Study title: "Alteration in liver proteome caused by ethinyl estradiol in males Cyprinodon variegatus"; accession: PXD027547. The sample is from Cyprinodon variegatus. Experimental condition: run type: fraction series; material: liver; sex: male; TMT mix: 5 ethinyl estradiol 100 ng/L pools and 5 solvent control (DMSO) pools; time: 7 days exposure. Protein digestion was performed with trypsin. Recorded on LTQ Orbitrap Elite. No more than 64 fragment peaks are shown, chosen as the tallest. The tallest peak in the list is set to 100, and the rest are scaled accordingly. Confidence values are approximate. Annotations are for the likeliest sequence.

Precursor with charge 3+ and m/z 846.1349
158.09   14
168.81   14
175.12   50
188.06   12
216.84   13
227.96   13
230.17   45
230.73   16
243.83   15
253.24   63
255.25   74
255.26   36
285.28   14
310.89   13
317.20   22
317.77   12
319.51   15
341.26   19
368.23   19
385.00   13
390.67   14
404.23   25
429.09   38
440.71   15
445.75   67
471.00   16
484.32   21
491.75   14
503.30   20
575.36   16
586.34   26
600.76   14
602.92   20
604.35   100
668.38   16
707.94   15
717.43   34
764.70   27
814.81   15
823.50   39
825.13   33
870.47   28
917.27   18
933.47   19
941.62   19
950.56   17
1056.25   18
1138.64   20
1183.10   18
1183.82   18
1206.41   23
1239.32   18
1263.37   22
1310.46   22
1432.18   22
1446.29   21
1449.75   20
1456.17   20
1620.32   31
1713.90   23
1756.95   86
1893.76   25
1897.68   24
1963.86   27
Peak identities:
- y1-NH3, 158.09
- y1, 175.12
- whole tag, 230.17
- b1, 317.20
- y3-NH3, 368.23
- b2, 404.23
- y4, 484.32
- b3, 503.30
- b4-H2O, 586.34
- b4, 604.35
- b5, 717.43
- y7, 823.50
- b13, 1713.90
Candidate: [TMT6plex]-SSVTIPPPEC[Carbamidomethyl]M[Oxidation]LRPLEVPLR (confidence 0.40); or [TMT6plex]-SSVTIP[Oxidation]PPEC[Carbamidomethyl]MLRPLEVPLR (confidence 0.15); or [TMT6plex]-SSVTIPP[Oxidation]PEC[Carbamidomethyl]MLRPLEVPLR (confidence 0.15); or [TMT6plex]-SSVTIPPP[Oxidation]EC[Carbamidomethyl]MLRPLEVPLR (confidence 0.15)
From protein: Alanine--glyoxylate aminotransferase (A0A3Q2FHK7) | Protein's organism: Cyprinodon variegatus